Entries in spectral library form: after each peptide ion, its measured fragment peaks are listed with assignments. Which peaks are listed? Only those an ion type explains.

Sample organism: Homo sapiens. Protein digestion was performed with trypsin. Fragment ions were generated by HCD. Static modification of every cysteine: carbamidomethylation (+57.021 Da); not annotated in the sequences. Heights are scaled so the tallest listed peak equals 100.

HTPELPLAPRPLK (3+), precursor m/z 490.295
mz=102.0552 int=19.6 = immonium E
mz=110.0716 int=73.9 = immonium H
mz=129.1024 int=64.4 = y1-H2O
mz=130.0864 int=37.8 = y1-NH3
mz=147.1130 int=60.1 = y1
mz=211.1191 int=14.8 = a2
mz=239.1138 int=77.0 = b2
mz=338.1755 int=17.6 = b6(2+)
mz=340.1884 int=19.6 = internal PEL
mz=446.2923 int=23.6 = y8(2+)
mz=447.1974 int=12.9 = b4-H2O
mz=465.2090 int=31.0 = b4
mz=560.2833 int=49.0 = b5-H2O
mz=578.2942 int=81.7 = b5
mz=610.4034 int=100.0 = y5
mz=681.4397 int=70.9 = y6
mz=794.5245 int=36.5 = y7
mz=891.5772 int=67.5 = y8
Confidence: confident, 99%

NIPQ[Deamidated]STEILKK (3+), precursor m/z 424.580
mz=129.1028 int=29.5 = y1-H2O
mz=130.0869 int=7.9 = y1-NH3
mz=147.1131 int=11.5 = y1
mz=171.0774 int=1.7 = internal ST-H2O
mz=189.0874 int=1.3 = internal ST
mz=199.1083 int=25.1 = internal PQ[Deamidated]-CO
mz=200.1400 int=100.0 = a2
mz=215.1389 int=1.4 = internal EI-CO
mz=227.1032 int=21.1 = internal PQ[Deamidated]
mz=228.1350 int=10.2 = b2
mz=231.0984 int=1.4 = internal TE
mz=242.1870 int=9.8 = internal LK
mz=243.1350 int=1.6 = internal EI
mz=257.1981 int=4.5 = y2-H2O
mz=275.2083 int=10.7 = y2
mz=300.1205 int=4.0 = internal Q[Deamidated]ST-H2O
mz=314.1350 int=5.4 = internal PQ[Deamidated]S
mz=318.1302 int=5.0 = internal Q[Deamidated]ST
mz=344.1819 int=1.4 = internal TEI
mz=348.8698 int=5.3 = y9(3+)
mz=388.2943 int=9.5 = y3
mz=431.2159 int=5.6 = internal STEI
mz=465.2727 int=4.8 = y8-H2O(2+)
mz=501.3762 int=6.2 = y4
mz=513.7955 int=3.8 = y9-H2O(2+)
mz=522.8021 int=24.3 = y9(2+)
mz=544.2261 int=5.2 = internal PQ[Deamidated]STE
mz=630.4216 int=3.6 = y5
mz=657.3131 int=4.1 = internal PQ[Deamidated]STEI
mz=731.4653 int=5.2 = y6
mz=818.4999 int=27.5 = y7
mz=929.5327 int=4.6 = y8-H2O
mz=947.5450 int=13.3 = y8
Confidence: confident, 99%

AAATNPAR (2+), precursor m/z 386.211
mz=115.0877 int=64.3 = a2
mz=141.1034 int=5.7 = internal PA-CO
mz=143.0825 int=65.1 = b2
mz=145.0981 int=7.6 = internal AT-CO
mz=155.0824 int=1.7 = internal AT-H2O
mz=158.0936 int=2.3 = y1-NH3
mz=169.0981 int=16.6 = internal PA
mz=173.0932 int=11.9 = internal AT
mz=175.1203 int=29.8 = y1
mz=186.1238 int=1.8 = a3
mz=198.0890 int=4.6 = internal TN-H2O
mz=212.1045 int=4.9 = internal NP
mz=214.1198 int=11.5 = b3
mz=216.0992 int=7.4 = internal TN
mz=226.1196 int=2.0 = internal AAT-H2O
mz=229.1309 int=5.5 = y4(2+)
mz=244.1308 int=1.9 = internal AAT
mz=246.1578 int=2.6 = y2
mz=283.1438 int=1.4 = internal NPA
mz=295.1398 int=1.7 = internal TNP-H2O
mz=297.1564 int=2.4 = b4-H2O
mz=306.1686 int=6.7 = y6-H2O(2+)
mz=313.1543 int=1.3 = internal TNP
mz=315.1693 int=1.3 = b4
mz=326.1845 int=20.8 = y3-NH3
mz=341.6849 int=4.2 = y7-H2O(2+)
mz=343.2110 int=76.9 = y3
mz=440.2267 int=12.3 = y4-NH3
mz=457.2550 int=52.0 = y4
mz=540.2947 int=1.7 = y5-H2O
mz=558.3033 int=63.5 = y5
mz=611.3295 int=19.4 = y6-H2O
mz=629.3405 int=100.0 = y6
mz=700.3809 int=9.3 = y7
Confidence: confident, 99%

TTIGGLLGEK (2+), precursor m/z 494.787
mz=102.0553 int=5.8 = immonium E
mz=129.1024 int=28.4 = y1-H2O
mz=130.0865 int=64.0 = y1-NH3
mz=147.1129 int=26.5 = y1
mz=171.1123 int=6.7 = internal IG
mz=175.1071 int=40.2 = a2
mz=185.0923 int=22.0 = b2-H2O
mz=203.1028 int=37.5 = b2
mz=228.1341 int=10.5 = internal IGG
mz=258.1454 int=5.5 = y2-H2O
mz=298.1765 int=8.1 = b3-H2O
mz=333.1769 int=25.6 = y3
mz=341.2186 int=11.1 = internal IGGL
mz=446.2620 int=16.9 = y4
mz=616.3683 int=15.2 = y6
mz=673.3881 int=100.0 = y7
mz=786.4723 int=71.6 = y8
Confidence: confident, 99%